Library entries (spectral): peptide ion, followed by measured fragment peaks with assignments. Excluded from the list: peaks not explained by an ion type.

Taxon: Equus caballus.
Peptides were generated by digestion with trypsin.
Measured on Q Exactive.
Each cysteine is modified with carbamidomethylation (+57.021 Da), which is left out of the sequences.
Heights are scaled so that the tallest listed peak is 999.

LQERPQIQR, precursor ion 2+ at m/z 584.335
101.072  148 "immonium Q"
112.087  277 "immonium R-NH3"
158.093  67 "y(1)-NH3"
175.119  999 "y(1)"
225.124  190 "b(2)-NH3"
226.119  205 "internal PQ"
242.150  389 "b(2)"
286.152  124 "y(2)-NH3"
303.178  69 "y(2)"
376.706  107 "b(6) 2+"
399.241  368 "y(6) 2+"
510.271  132 "b(4)-NH3"
527.292  204 "b(4)"
575.821  169 "prec-NH3 2+"
624.347  132 "b(5)"
641.374  666 "y(5)"
752.406  207 "b(6)"
780.451  114 "y(6)-NH3"
909.489  433 "y(7)-NH3"
965.551  115 "a(8)"
993.546  122 "b(8)"
994.547  140 "b(8) M+1"
Certainty: 0.99

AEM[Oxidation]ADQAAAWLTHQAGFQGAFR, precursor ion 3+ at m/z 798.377
102.056  359 "immonium E"
110.072  999 "immonium H"
120.081  514 "immonium F"
159.092  927 "immonium W"
173.092  785 "a(2)"
175.119  513 "y(1)"
191.085  302 "internal M[Oxidation]A-CO"
200.103  266 "internal QA"
201.087  728 "b(2)"
219.080  399 "internal M[Oxidation]A"
239.114  302 "internal TH"
244.093  284 "internal DQ"
259.075  298 "internal EM[Oxidation]-H2O"
277.086  229 "internal EM[Oxidation]"
315.130  292 "internal ADQ"
330.111  312 "b(3)-H2O"
334.108  314 "internal M[Oxidation]AD"
348.123  577 "b(3)"
386.167  284 "internal ADQA"
450.247  214 "y(4)"
559.778  233 "y(10) 2+"
759.887  215 "y(13) 2+"
760.387  282 "y(13) 2+ M+1"
782.395  539 "y(7)"
795.404  285 "y(14) 2+"
830.923  288 "y(15) 2+"
853.433  822 "y(8)"
866.440  320 "y(16) 2+"
921.959  257 "y(17)-NH3 2+"
981.491  937 "y(9)"
1118.550  762 "y(10)"
1219.596  764 "y(11)"
1332.684  489 "y(12)"
Certainty: 0.99

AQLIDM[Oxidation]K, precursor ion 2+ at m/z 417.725
101.071  121 "immonium Q"
129.103  999 "y(1)-H2O"
130.086  198 "y(1)-NH3"
147.113  389 "y(1)"
183.077  557 "b(2)-NH3"
200.103  864 "b(2)"
230.150  542 "y(2)-CH4SO"
294.148  608 "y(2)"
342.203  173 "internal LID"
345.177  351 "y(3)-CH4SO"
409.176  324 "y(3)"
458.261  159 "y(4)-CH4SO"
522.260  175 "y(4)"
571.346  417 "y(5)-CH4SO"
635.346  153 "y(5)"
Certainty: 0.99